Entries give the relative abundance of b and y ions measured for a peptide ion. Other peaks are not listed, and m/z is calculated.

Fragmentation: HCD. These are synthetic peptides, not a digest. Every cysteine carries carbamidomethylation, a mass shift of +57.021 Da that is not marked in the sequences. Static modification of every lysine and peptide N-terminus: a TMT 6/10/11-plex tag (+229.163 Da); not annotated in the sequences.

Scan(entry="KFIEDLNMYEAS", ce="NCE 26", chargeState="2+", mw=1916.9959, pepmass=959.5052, mz=[106.050, 177.087, 306.130, 469.193, 587.428, 600.233, 602.871, 659.892, 725.412, 734.497, 806.944, 847.581, 871.465, 906.984, 976.623, 1091.650, 1204.734, 1318.777, 1449.818], RelativeIntensity=[20, 20, 20, 40, 40, 10, 120, 779, 939, 20, 529, 30, 999, 450, 20, 50, 30, 50, 40], ann=["y1", "y2", "y3", "y4", "b1", "y5", "b6 2+", "b7 2+", "b8 2+", "b2", "b9 2+", "b3", "b10 2+", "b11 2+", "b4", "b5", "b6", "b7", "b8"])

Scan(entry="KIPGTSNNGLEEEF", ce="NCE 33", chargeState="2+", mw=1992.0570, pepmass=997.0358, mz=[166.086, 295.129, 424.171, 553.214, 578.858, 587.428, 635.880, 664.390, 700.512, 720.932, 785.454, 849.975, 854.586, 914.496, 955.634, 1042.666, 1156.709, 1270.752, 1293.559, 1327.773, 1440.858, 1569.900], RelativeIntensity=[100, 20, 20, 10, 180, 549, 350, 999, 609, 490, 579, 360, 40, 220, 60, 40, 60, 50, 50, 40, 30, 10], ann=["y1", "y2", "y3", "y4", "b7 2+", "b1", "b8 2+", "b9 2+", "b2", "b10 2+", "b11 2+", "b12 2+", "b4", "b13 2+", "b5", "b6", "b7", "b8", "y12", "b9", "b10", "b11"])

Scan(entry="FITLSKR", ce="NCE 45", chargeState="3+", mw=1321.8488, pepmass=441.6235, mz=[175.119, 266.692, 310.208, 366.750, 377.239, 417.274, 473.816, 490.323, 591.370, 619.409, 704.454, 732.493, 791.486, 833.541, 946.625], RelativeIntensity=[839, 20, 50, 30, 999, 40, 60, 549, 340, 50, 70, 40, 60, 90, 40], ann=["y1", "y2 2+", "y3 2+", "y4 2+", "b1", "y5 2+", "y6 2+", "b2", "b3", "y3", "b4", "y4", "b5", "y5", "y6"])

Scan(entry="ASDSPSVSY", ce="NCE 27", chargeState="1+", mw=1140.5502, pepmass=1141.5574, mz=[301.207, 388.239, 503.266, 552.266, 590.298, 687.351, 774.383, 873.452, 960.484], RelativeIntensity=[130, 80, 999, 110, 689, 50, 290, 869, 509], ann=["b1", "b2", "b3", "y5", "b4", "b5", "b6", "b7", "b8"])

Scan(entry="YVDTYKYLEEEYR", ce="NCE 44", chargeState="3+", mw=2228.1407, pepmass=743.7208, mz=[175.119, 338.182, 393.234, 467.225, 492.302, 596.267, 607.329, 614.853, 679.861, 696.384, 708.377, 725.310, 752.926, 811.917, 817.448, 838.394, 869.430, 871.440, 881.969, 1001.457], RelativeIntensity=[729, 999, 509, 170, 180, 200, 559, 310, 20, 130, 170, 70, 50, 90, 70, 70, 20, 100, 20, 80], ann=["y1", "y2", "b1", "y3", "b2", "y4", "b3", "b6 2+", "y8 2+", "b7 2+", "b4", "y5", "b8 2+", "y10 2+", "b9 2+", "y6", "y11 2+", "b5", "b10 2+", "y7"])

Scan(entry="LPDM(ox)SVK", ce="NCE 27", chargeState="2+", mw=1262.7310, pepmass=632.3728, mz=[343.254, 376.276, 461.249, 475.344, 555.334, 562.376, 709.412, 824.439, 921.491], RelativeIntensity=[999, 148, 136, 34, 250, 45, 102, 11, 204], ann=["b1", "y1", "y6 2+", "y2", "b3", "y3", "y4", "y5", "y6"])

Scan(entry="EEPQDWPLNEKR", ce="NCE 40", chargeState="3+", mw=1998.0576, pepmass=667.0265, mz=[175.119, 266.692, 331.213, 359.213, 388.235, 444.777, 488.255, 493.303, 532.377, 585.308, 586.343, 643.856, 661.419, 707.886, 713.367, 756.412, 775.462, 820.933, 828.394, 888.546, 912.980, 985.599, 1171.678, 1224.610, 1286.705, 1414.764, 1467.695, 1511.817], RelativeIntensity=[230, 150, 210, 390, 20, 20, 779, 310, 110, 70, 759, 20, 20, 20, 120, 260, 70, 30, 999, 80, 40, 350, 110, 10, 40, 10, 20, 30], ann=["y1", "y2 2+", "y3 2+", "b1", "y4 2+", "y5 2+", "b2", "y6 2+", "y2", "b3", "y7 2+", "y8 2+", "y3", "y9 2+", "b4", "y10 2+", "y4", "y11 2+", "b5", "y5", "b11 2+", "y6", "y7", "b8", "y8", "y9", "b10", "y10"])

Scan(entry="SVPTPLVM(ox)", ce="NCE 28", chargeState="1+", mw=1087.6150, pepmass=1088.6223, mz=[166.053, 265.122, 416.271, 475.258, 614.371, 673.359, 824.508, 923.576], RelativeIntensity=[60, 10, 180, 30, 40, 120, 80, 999], ann=["y1", "y2", "b2", "y4", "b4", "y6", "b6", "b7"])

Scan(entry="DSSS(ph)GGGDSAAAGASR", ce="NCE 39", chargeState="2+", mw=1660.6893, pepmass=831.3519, mz=[175.119, 262.151, 345.197, 390.210, 432.229, 461.247, 519.261, 532.284, 690.353, 976.444], RelativeIntensity=[539, 100, 709, 110, 250, 120, 160, 70, 999, 210], ann=["y1", "y2", "b1", "y4", "b2", "y5", "b3", "y6", "y8", "y12"])

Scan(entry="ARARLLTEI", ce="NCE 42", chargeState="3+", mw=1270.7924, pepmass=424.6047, mz=[132.102, 229.158, 264.676, 301.207, 342.727, 399.269, 455.811, 457.308, 486.303, 506.335, 528.346, 570.856, 815.499], RelativeIntensity=[999, 465, 46, 209, 674, 302, 325, 93, 23, 116, 139, 46, 46], ann=["y1", "b2 2+", "b3 2+", "b1", "b4 2+", "b5 2+", "b6 2+", "b2", "y8 2+", "b7 2+", "b3", "b8 2+", "y7"])

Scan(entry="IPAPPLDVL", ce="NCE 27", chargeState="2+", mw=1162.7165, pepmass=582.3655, mz=[132.102, 231.170, 343.254, 346.197, 511.344, 556.334, 608.397, 653.387, 818.534, 821.477, 933.561, 1032.629], RelativeIntensity=[20, 160, 140, 10, 999, 10, 100, 140, 140, 10, 799, 30], ann=["y1", "y2", "b1", "y3", "b3", "y5", "b4", "y6", "b6", "y8", "b7", "b8"])

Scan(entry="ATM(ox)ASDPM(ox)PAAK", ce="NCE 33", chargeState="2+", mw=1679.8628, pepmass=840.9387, mz=[301.207, 376.276, 402.255, 430.249, 447.313, 549.290, 615.403, 620.328, 707.360, 822.386, 859.491, 919.439, 974.518, 1061.550, 1066.475, 1132.587, 1279.622], RelativeIntensity=[200, 320, 130, 30, 210, 80, 480, 80, 60, 999, 659, 20, 50, 30, 50, 30, 20], ann=["b1", "y1", "b2", "y6 2+", "y2", "b3", "y4", "b4", "b5", "b6", "y6", "b7", "y7", "y8", "b8", "y9", "y10"])

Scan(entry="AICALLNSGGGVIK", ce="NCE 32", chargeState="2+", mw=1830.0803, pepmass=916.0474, mz=[301.207, 376.276, 414.291, 489.360, 574.322, 588.428, 645.359, 645.450, 702.471, 758.443, 846.525, 871.527, 960.568, 985.570, 1072.602, 1073.652, 1129.624, 1186.736, 1243.667, 1257.773, 1342.735, 1417.803, 1455.819, 1530.888], RelativeIntensity=[569, 999, 599, 440, 400, 70, 569, 80, 150, 839, 430, 589, 699, 300, 160, 529, 60, 230, 110, 160, 190, 250, 170, 120], ann=["b1", "y1", "b2", "y2", "b3", "y3", "b4", "y4", "y5", "b5", "y7", "b6", "y8", "b7", "b8", "y9", "b9", "y10", "b11", "y11", "b12", "y12", "b13", "y13"])